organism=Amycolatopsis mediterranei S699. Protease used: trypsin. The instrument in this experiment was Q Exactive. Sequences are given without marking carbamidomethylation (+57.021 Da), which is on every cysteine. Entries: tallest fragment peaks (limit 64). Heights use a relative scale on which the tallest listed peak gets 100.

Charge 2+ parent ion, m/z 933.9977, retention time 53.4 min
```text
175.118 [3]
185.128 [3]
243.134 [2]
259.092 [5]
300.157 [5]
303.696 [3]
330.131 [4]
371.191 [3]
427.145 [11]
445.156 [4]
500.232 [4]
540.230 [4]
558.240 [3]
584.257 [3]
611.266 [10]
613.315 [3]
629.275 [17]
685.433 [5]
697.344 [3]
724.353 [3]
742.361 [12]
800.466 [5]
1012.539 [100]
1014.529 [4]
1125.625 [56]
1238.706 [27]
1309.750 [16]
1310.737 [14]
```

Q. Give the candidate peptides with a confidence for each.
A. {"EEADLAILPDDVAGLAVR": "99%"}

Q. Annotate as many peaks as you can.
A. 175.118 = y1, 685.433 = y7, 800.466 = y8, 1012.539 = y10, 1125.625 = y11, 1238.706 = y12, 1309.750 = y13, 259.092 = b2, 330.131 = b3, 445.156 = b4, 558.240 = b5, 629.275 = b6, 742.361 = b7, 427.145 = b4-H2O, 540.230 = b5-H2O, 611.266 = b6-H2O, 724.353 = b7-H2O, 185.128 = LA internal, 300.157 = ADL internal, 371.191 = ADLA internal

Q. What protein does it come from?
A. Precorrin-8X methylmutase (RAM_36235, A0A9R0UCF4), residues 21 to 38.

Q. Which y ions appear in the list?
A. y1, y7, y8, y10, y11, y12 and y13.

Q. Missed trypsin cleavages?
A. No site was missed.

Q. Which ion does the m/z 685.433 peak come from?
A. The m/z 685.433 peak is y7, meaning the last 7 residues (VAGLAVR), charge 1+.